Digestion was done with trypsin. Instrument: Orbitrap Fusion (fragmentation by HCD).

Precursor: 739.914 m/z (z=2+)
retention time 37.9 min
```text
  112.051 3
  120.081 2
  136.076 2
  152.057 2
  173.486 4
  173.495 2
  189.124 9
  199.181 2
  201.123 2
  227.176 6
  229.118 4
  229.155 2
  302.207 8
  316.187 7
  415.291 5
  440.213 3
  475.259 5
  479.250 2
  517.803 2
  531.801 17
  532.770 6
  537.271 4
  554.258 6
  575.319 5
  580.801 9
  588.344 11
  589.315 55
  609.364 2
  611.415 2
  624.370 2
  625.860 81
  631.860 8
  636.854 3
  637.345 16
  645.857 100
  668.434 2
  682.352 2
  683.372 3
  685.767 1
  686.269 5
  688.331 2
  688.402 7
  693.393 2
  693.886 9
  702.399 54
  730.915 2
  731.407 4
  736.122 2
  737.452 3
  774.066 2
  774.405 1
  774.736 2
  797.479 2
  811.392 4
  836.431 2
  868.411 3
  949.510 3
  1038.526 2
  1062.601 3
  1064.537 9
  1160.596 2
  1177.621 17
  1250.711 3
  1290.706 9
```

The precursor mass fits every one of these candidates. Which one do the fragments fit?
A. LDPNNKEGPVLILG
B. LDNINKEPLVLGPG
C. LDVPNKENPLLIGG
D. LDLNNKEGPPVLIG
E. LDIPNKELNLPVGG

Choose A, LDPNNKEGPVLILG. Matching b and y ions: 22 for A, 5 for B, 5 for C, 11 for D and 5 for E.

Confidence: 99%
Fragment annotation: 189.124 y2, 199.181 int. LI-CO, 201.123 a2, 227.176 int. LI, 229.118 b2, 302.207 y3, 415.291 y4, 440.213 b4, 532.770 b10^2+, 554.258 b5, 580.801 b11-NH3^2+, 589.315 b11^2+, 611.415 y6, 625.860 y12^2+, 636.854 b12-H2O^2+, 637.345 b12-NH3^2+, 645.857 b12^2+, 668.434 y7, 682.352 b6, 683.372 y13^2+, 693.393 b13-H2O^2+, 693.886 b13-NH3^2+, 702.399 b13^2+, 730.915 precursor-H2O^2+, 731.407 precursor-NH3^2+, 797.479 y8, 811.392 b7, 868.411 b8, 1064.537 b10, 1160.596 b11-NH3, 1177.621 b11, 1250.711 y12, 1290.706 b12